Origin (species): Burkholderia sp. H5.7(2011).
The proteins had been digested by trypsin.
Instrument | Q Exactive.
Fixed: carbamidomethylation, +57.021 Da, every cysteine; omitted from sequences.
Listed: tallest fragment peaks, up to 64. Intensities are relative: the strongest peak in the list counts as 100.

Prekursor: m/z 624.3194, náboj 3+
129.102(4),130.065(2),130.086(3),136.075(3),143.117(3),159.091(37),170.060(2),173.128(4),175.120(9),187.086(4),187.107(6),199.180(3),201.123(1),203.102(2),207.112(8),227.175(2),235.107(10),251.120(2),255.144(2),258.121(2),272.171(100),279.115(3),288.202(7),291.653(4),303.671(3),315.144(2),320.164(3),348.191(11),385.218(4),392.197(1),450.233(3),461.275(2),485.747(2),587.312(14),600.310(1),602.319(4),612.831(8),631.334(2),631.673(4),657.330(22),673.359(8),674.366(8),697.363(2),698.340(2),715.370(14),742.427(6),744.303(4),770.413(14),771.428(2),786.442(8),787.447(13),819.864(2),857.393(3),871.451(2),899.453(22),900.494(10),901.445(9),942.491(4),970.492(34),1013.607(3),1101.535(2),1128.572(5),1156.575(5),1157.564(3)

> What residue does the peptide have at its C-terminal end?
Arginine (R)

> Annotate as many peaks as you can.
  175.120 y1
  272.171 y2
  587.312 y5
  715.370 y6
  901.445 y7
  1101.535 y9
  385.218 b3
  600.310 b5
  657.330 b6
  770.413 b7
  899.453 b8
  450.233 b8(2+)
  970.492 b9
  485.747 b9(2+)
  1156.575 b10
  255.144 y2-NH3
  697.363 y6-H2O
  698.340 y6-NH3
  291.653 b5-H2O(2+)
  320.164 b6-H2O(2+)
  1128.572 a10
  173.128 internal SL-CO
  201.123 internal SL
  258.121 internal AW
  315.144 internal WQ
  159.091 imm W

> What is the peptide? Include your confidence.
RVEQSGIEAWQSLDPR - 99%

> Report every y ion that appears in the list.
y1, y2, y5, y6, y7 and y9.

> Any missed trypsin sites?
1, on the C-terminal side of R1.

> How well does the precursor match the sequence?
Theoretical m/z 624.3184; mass error +1.6 ppm.